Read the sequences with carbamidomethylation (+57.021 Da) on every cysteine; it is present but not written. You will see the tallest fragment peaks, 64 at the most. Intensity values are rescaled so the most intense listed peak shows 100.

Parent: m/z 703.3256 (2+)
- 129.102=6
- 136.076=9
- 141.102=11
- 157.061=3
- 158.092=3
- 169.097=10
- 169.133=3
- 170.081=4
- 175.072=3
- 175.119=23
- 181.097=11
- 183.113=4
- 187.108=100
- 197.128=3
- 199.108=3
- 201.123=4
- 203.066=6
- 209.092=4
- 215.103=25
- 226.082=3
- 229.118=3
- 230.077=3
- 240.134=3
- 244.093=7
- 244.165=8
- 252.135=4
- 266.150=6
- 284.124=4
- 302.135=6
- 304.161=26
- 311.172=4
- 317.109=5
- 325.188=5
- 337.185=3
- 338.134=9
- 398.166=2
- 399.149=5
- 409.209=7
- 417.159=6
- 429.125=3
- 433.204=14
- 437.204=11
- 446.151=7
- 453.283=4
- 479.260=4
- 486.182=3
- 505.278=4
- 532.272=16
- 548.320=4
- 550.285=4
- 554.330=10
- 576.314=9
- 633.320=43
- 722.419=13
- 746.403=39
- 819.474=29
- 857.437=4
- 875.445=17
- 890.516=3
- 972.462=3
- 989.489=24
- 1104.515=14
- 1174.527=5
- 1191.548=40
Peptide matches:
  N[Deamidated]VSDNELTVEER	0.98
Bonds covered: 10 of 11
Order not shown by the fragments: N1-V2
Marked peaks:
  187.108 a(2)
  633.320 y(5)
  1191.548 y(10)
  746.403 y(6)
  304.161 y(2)
  215.103 b(2)
  989.489 y(8)
  175.119 y(1)
  875.445 y(7)
  532.272 y(4)
  433.204 y(3)
  1104.515 y(9)
  446.151 internal-SDNE
  244.093 internal-NE
  302.135 b(3)
  203.066 internal-SD
  417.159 b(4)
  1174.527 y(10)-17
  399.149 b(4)-18
  317.109 internal-SDN
  857.437 y(7)-18
  201.123 internal-TV
  183.113 internal-TV-18
  284.124 b(3)-18
  158.092 y(1)-17
  972.462 y(8)-17
  230.077 internal-DN
  229.118 internal-VE
  175.072 internal-SD-28
  226.082 internal-NE-18

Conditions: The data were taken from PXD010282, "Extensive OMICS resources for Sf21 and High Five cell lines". Organisms in this study: Spodoptera frugiperda and Trichoplusia ni. Sample details: strain: Sf21; material: cells; extract: tryptic peptides, high pH reversed-phase prefractionated; method: MaxQuant Andromeda peak list, HCD FTMS. The protease used was trypsin. Charge deconvolution was applied to those fragments whose charge was readable.